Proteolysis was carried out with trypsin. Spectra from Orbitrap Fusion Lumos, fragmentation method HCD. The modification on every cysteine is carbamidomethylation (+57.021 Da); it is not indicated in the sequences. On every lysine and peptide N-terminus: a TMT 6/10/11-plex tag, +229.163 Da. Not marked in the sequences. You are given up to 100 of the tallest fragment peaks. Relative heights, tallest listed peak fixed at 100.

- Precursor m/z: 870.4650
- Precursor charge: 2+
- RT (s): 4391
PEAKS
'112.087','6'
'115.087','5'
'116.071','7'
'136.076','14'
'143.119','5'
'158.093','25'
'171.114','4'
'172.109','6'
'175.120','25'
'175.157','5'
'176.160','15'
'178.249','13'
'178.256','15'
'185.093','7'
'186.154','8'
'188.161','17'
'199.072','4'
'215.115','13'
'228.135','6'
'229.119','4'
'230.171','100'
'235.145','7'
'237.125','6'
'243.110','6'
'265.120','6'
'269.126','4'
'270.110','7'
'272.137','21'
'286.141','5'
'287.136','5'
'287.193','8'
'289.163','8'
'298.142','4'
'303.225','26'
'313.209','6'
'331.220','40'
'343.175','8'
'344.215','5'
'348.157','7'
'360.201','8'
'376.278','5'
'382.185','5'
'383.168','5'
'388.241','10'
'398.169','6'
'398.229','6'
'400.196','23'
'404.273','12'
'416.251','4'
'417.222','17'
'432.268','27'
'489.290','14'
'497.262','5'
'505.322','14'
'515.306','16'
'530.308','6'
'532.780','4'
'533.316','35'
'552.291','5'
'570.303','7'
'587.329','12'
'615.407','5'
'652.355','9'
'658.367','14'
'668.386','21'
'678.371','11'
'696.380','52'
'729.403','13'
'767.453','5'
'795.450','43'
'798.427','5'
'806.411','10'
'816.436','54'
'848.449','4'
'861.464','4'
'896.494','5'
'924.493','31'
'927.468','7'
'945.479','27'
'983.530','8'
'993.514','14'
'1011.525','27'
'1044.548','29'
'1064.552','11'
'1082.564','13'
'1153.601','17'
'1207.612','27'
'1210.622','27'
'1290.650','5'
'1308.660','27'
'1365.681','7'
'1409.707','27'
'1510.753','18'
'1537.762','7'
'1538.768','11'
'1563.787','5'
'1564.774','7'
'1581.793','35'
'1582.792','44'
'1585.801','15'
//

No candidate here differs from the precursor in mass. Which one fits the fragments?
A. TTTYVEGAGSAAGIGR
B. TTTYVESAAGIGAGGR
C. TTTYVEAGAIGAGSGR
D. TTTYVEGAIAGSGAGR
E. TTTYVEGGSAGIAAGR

The answer is B. Per candidate, the matched b and y ions number 13 for A, 24 for B, 13 for C, 14 for D and 13 for E.

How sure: almost certain, 99%
Marked peaks: y1 = 175.120, y3 = 289.163, y4 = 360.201, y5 = 417.222, y6 = 530.308, y7 = 587.329, y8 = 658.367, y9 = 729.403, y10 = 816.436, y11 = 945.479, y12 = 1044.548, y13 = 1207.612, y14 = 1308.660, y15 = 1409.707, b1 = 331.220, b2 = 432.268, b3 = 533.316, b4 = 696.380, b5 = 795.450, b6 = 924.493, b7 = 1011.525, b8 = 1082.564, b9 = 1153.601, b10 = 1210.622, y1-NH3 = 158.093, y2-NH3 = 215.115, y3-NH3 = 272.137, y4-NH3 = 343.175, y5-NH3 = 400.196, y7-NH3 = 570.303, y10-H2O = 798.427, y11-H2O = 927.468, y14-H2O = 1290.650, b3-H2O = 515.306, b4-H2O = 678.371, b7-H2O = 993.514, b8-H2O = 1064.552, a1 = 303.225, a2 = 404.273, a3 = 505.322, a4 = 668.386, a5 = 767.453, a6 = 896.494, a7 = 983.530, prec-H2O^2+ = 861.464, internal-GI-CO = 143.119, internal-GI = 171.114, internal-GIG = 228.135, internal-VE = 229.119, internal-TY-CO = 237.125, internal-GAGG = 243.110, internal-TY = 265.120, internal-SAAG = 287.136, imm(R-NH3) = 112.087, imm(Y) = 136.076, tag ion = 230.171